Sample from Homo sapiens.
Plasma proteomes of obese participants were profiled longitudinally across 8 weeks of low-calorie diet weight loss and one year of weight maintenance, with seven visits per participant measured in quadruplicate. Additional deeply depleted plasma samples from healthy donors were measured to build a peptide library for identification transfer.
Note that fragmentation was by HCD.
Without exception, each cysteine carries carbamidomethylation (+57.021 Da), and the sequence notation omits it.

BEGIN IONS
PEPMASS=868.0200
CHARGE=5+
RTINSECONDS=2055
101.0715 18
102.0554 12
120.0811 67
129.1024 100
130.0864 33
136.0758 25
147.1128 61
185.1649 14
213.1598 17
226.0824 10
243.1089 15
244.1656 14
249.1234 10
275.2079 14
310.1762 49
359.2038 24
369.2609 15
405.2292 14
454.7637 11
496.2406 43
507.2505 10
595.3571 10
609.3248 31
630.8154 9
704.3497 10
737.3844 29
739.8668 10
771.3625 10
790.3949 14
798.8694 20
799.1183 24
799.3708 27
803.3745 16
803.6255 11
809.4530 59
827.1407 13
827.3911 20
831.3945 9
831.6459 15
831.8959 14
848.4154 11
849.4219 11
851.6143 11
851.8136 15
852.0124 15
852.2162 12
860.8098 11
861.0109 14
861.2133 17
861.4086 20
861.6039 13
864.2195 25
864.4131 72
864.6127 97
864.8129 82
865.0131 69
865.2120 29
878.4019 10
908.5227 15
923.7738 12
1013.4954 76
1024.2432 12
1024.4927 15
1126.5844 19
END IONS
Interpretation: ECYAKVFDEFKPLVEEPQN(+0.98)LIKQNCELFEQLGEYK
Probability correct: 20%
Other candidates: ECYAKVFDEFKPLVEEPQNLIKQN(+0.98)CELFEQLGEYK (prob. 15%); ECYAKVFDEFKPLVEEPQNLIKQ(+0.98)NCELFEQLGEYK (prob. 10%); ECYAKVFDEFKPLVEEPQ(+0.98)NLIKQNCELFEQLGEYK (prob. 10%); another sequence or form (prob. 45%)
These differ only in where the modification sits.
Assigned peaks (best match): y1 = 147.1128; y2 = 310.1762; y4 = 496.2406; y5 = 609.3248; y6 = 737.3844; y8 = 1013.4954; y8++ = 507.2505; y9 = 1126.5844; y1-H2O = 129.1024; y1-NH3 = 130.0864; y7-H2O = 848.4154; a1 = 102.0554; p-H2O^5 = 864.4131; p-NH3^5 = 864.6127; imm. Q = 101.0715; imm. F = 120.0811; imm. Y = 136.0758; y7-H2O isotope = 849.4219; p-NH3^5 isotope = 864.8129; p-NH3^5 2nd isotope = 865.0131; p-NH3^5 3rd isotope = 865.2120